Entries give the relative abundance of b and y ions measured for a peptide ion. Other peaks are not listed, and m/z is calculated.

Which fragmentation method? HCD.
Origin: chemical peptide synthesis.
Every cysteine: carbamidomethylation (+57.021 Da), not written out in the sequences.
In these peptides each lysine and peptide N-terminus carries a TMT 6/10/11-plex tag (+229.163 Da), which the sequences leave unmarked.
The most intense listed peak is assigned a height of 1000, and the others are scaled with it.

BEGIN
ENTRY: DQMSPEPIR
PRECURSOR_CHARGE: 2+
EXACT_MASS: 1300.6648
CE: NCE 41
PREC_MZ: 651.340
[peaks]
175.119, 1000 (y1)
288.203, 40 (y2)
345.197, 630 (b1)
385.256, 1000 (y3)
473.256, 650 (b2)
514.298, 20 (y4)
604.296, 540 (b3)
611.351, 240 (y5)
691.328, 800 (b4)
698.383, 170 (y6)
788.381, 60 (b5)
829.424, 130 (y7)
917.424, 650 (b6)
957.482, 560 (y8)
1014.476, 30 (b7)
END

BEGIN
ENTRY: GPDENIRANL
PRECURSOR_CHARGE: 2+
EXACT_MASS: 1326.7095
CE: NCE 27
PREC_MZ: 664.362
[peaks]
246.145, 60 (y2)
287.192, 250 (b1)
499.271, 1000 (b3)
506.275, 330 (b7 2+)
541.793, 110 (b8 2+)
598.815, 230 (b9 2+)
628.314, 190 (b4)
700.410, 150 (y6)
742.357, 190 (b5)
829.453, 650 (y7)
855.441, 90 (b6)
1041.532, 120 (y9)
END

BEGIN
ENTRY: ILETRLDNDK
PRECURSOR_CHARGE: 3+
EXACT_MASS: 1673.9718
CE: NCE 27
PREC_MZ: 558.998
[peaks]
303.176, 50 (y3 2+)
343.254, 70 (b1)
376.276, 160 (y1)
421.768, 60 (b5 2+)
456.338, 40 (b2)
491.303, 40 (y2)
535.824, 510 (b7 2+)
545.806, 1000 (y7 2+)
585.381, 480 (b3)
592.845, 20 (b8 2+)
605.346, 290 (y3)
610.328, 20 (y8 2+)
650.359, 310 (b9 2+)
666.870, 130 (y9 2+)
720.373, 40 (y4)
833.457, 20 (y5)
END

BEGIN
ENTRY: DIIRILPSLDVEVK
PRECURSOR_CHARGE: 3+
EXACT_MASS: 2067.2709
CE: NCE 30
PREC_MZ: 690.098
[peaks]
345.197, 60 (b1)
364.237, 80 (b4 2+)
376.276, 180 (y1)
475.344, 200 (y2)
477.321, 130 (b6 2+)
525.847, 40 (b7 2+)
558.329, 50 (y8 2+)
571.365, 30 (b3)
604.387, 180 (y3)
625.905, 70 (b9 2+)
683.419, 1000 (b10 2+)
703.455, 390 (y4)
732.953, 170 (b11 2+)
797.474, 220 (b12 2+)
818.482, 80 (y5)
847.008, 100 (b13 2+)
862.548, 70 (y13 2+)
953.635, 30 (b6)
1115.651, 90 (y8)
END

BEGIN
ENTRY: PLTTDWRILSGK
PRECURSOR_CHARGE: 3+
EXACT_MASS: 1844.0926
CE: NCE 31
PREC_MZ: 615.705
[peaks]
433.297, 10 (y2)
440.307, 10 (b2)
520.329, 30 (y3)
544.843, 1000 (y7 2+)
550.309, 30 (b7 2+)
633.413, 20 (y4)
703.404, 10 (y10 2+)
746.497, 30 (y5)
757.429, 460 (b5)
END